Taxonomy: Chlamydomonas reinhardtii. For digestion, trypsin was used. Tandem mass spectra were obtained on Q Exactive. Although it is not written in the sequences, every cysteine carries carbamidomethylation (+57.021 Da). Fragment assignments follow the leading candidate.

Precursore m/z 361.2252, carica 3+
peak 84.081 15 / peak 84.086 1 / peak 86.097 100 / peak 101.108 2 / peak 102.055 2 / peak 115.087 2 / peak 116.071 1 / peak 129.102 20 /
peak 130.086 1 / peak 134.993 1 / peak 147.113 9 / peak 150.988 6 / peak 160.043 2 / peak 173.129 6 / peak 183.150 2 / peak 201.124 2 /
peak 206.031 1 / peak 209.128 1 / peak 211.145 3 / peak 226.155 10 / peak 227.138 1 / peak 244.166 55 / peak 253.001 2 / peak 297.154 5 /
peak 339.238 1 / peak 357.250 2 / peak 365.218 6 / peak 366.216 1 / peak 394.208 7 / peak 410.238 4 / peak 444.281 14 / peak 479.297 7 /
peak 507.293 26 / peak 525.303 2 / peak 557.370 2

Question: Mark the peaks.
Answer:
m/z 147.11: y1
m/z 244.17: y2
m/z 357.25: y3
m/z 444.28: y4
m/z 557.37: y5
m/z 525.30: b5
m/z 129.10: y1-H2O
m/z 130.09: y1-NH3
m/z 226.16: y2-H2O
m/z 227.14: y2-NH3
m/z 339.24: y3-H2O
m/z 297.15: b3-H2O
m/z 394.21: b4-H2O
m/z 507.29: b5-H2O
m/z 102.06: a1
m/z 173.13: internal IS-CO
m/z 183.15: internal PL-CO
m/z 201.12: internal IS
m/z 211.15: internal PL
m/z 84.08: imm. K-NH3
m/z 86.10: imm. L/I
m/z 101.11: imm. K

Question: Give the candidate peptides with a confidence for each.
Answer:
  EGKPLISLPK [0.99]